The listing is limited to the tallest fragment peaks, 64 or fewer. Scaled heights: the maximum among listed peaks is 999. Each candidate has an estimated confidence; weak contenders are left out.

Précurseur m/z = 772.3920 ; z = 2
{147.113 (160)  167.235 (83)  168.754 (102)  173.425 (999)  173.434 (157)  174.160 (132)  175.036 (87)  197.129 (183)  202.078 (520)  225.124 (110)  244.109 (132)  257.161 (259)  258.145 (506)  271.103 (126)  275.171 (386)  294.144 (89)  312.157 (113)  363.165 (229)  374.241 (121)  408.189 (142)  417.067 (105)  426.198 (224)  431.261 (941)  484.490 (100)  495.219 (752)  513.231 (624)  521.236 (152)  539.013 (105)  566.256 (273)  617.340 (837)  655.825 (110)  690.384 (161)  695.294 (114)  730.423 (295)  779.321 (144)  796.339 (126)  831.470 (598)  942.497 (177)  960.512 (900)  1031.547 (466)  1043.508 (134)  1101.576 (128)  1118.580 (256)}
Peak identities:
y1: 147.113
y2: 275.171
y3: 374.241
y4: 431.261
y5: 617.340
y6: 730.423
y7: 831.470
y8: 960.512
y9: 1031.547
y10: 1118.580
b2: 225.124
b3: 312.157
b4: 426.198
b5: 513.231
y2-H2O: 257.161
y2-NH3: 258.145
y8-H2O: 942.497
b3-H2O: 294.144
b4-H2O: 408.189
b5-H2O: 495.219
b6-H2O: 566.256
b7-H2O: 695.294
b8-H2O: 796.339
a2: 197.129
internal WG: 244.109
What it could be: {"[-17.0265]-QLSNSAETLWGVQK": 0.99}
Molecular formula: C68H106N18O23 | Calculated monoisotopic mass: 1542.7678 Da | Error: +1.1 ppm | Intensity explained: 71% | Backbone bonds with an ion: 12 of 13 | Protein: L-lactate dehydrogenase (LOC106573043, A0A1S3MJX7) | Precursor neutral mass: 1542.769 Da | Residues whose order the peaks leave open: Q1-L2

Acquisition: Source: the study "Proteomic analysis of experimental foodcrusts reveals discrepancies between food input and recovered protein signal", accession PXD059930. The peptides come from proteins digested with trypsin. Recorded with HCD fragmentation (instrument: Orbitrap Fusion).